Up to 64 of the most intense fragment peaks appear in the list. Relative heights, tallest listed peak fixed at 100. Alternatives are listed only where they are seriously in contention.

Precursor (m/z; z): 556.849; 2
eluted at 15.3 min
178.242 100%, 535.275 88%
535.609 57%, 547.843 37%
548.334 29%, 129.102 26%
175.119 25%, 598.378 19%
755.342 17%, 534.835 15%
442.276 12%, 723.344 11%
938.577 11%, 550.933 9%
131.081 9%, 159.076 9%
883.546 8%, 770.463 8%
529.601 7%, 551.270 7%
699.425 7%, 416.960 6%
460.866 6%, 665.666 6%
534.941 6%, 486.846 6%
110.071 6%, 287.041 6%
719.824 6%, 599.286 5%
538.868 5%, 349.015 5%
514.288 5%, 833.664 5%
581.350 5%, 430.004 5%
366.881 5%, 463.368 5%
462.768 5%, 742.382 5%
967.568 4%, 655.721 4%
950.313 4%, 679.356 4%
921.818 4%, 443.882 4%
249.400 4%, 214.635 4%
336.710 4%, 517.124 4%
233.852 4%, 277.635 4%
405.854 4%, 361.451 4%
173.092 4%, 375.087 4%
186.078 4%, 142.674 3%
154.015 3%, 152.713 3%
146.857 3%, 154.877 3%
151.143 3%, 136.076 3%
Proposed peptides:
1) KTLATPAVRR (prob. 99%)
PTMs: none
Calculated mass: 1111.6826 Da
Explained intensity: 23%
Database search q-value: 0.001
Protein: Lipoamide acyltransferase component of branched-chain alpha-keto acid dehydrogenase complex, mitochondrial (DBT, P11182)
Residues: 170-179
Taxon: Homo sapiens
Assignments: y(1) +R (175.12), y(5) (598.38), y(6) +T (699.43), y(7) +A (770.46), y(8) +L (883.55), y(8)^2+ (442.28), b(9) (938.58), y(5)-NH3 (581.35), y(9)-NH3 (967.57), prec-H2O^2+ (547.84), prec-NH3^2+ (548.33)

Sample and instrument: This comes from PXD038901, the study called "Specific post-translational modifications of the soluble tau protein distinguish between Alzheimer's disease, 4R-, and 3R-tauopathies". Species of origin: Homo sapiens. Sample conditions: material: post mortem brain cortex. Proteolysis: trypsin. Fragmentation: HCD; instrument: Orbitrap Fusion Lumos.